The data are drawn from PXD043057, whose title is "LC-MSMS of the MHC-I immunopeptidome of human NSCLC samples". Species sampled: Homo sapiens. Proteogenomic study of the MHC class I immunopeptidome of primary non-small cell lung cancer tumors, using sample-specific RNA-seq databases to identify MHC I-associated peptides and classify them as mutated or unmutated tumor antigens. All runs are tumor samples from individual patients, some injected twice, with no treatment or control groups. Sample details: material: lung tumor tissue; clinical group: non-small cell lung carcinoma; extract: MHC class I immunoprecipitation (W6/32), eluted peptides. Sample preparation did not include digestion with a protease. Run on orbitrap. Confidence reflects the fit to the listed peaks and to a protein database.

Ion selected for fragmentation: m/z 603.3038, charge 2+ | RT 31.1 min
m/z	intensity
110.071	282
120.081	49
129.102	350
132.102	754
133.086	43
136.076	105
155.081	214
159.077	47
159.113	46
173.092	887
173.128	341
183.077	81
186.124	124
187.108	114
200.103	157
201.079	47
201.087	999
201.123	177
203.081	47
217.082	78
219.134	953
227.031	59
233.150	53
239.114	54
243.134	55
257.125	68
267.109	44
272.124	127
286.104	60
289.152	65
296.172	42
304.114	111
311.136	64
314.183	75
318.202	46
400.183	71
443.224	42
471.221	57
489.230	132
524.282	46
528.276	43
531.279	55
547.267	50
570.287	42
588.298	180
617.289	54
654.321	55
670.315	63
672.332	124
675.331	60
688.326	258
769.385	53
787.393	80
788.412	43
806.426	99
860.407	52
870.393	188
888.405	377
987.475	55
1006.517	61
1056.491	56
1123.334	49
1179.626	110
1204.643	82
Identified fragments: y_1 +L 132.102, y_2 +S 219.134, y_3 +V 318.202, y_8 806.426, b_2 +AE 201.087, b_3 +A 272.124, b_4 +Q 400.183, b_7 +GKS 672.332, b_9 +SE 888.405, b_10 +V 987.475, y_2-H2O 201.123, y_8-H2O 788.412, b_2-H2O 183.077, b_7-H2O 654.321, b_9-H2O 870.393, b_11-H2O 1056.491, a_2 173.092, a_9 860.407, internal-VS-CO 159.113, internal-GK 186.124, internal-VS 187.108, internal-AQ 200.103, internal-SE 217.082, internal-AQG 257.125, internal-SSE-H2O 286.104, internal-SSE 304.114, internal-QGK 314.183
ID: AEAQGKSSEVSL
Match confidence: near certain
Not ruled out: nothing close
PTMs: none
Elemental formula: C49H84N14O21
Calculated monoisotopic mass: 1204.5935 Da
Mass error: -0.4 ppm
Explained intensity: 63%
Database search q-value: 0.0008